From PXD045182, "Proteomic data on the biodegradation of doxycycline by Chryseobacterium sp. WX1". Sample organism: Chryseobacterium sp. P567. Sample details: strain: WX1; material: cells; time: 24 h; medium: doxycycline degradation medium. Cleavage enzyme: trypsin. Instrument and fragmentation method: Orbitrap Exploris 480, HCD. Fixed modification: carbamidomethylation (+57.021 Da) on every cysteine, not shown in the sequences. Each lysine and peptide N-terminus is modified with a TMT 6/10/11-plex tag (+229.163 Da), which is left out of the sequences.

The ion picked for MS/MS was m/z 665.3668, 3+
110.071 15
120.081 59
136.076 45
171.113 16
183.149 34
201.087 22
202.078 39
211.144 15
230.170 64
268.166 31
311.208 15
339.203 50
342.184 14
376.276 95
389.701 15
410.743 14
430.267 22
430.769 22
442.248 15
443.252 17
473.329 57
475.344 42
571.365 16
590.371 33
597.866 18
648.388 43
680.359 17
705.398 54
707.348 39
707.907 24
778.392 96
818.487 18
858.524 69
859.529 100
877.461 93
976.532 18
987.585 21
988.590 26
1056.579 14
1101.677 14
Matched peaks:
- 376.276: y1
- 475.344: y2
- 590.371: y3
- 705.398: y4
- 818.487: y5
- 778.392: b5
- 877.461: b6
- 976.532: b7
- 136.076: imm Y
- 230.170: intact tag
Best candidate: AQYDAVVAELDDVK
Posterior probability: 99%
PTMs: only the fixed ones
Chemical formula: C83[13C]8H146N18[15N]2O29
Calculated mass: 1993.0774 Da
Mass error: +0.6 ppm
Intensity explained: 39%
Observed mass: 1993.079 Da
Residues the ladder does not order: A1-A5, A8-E9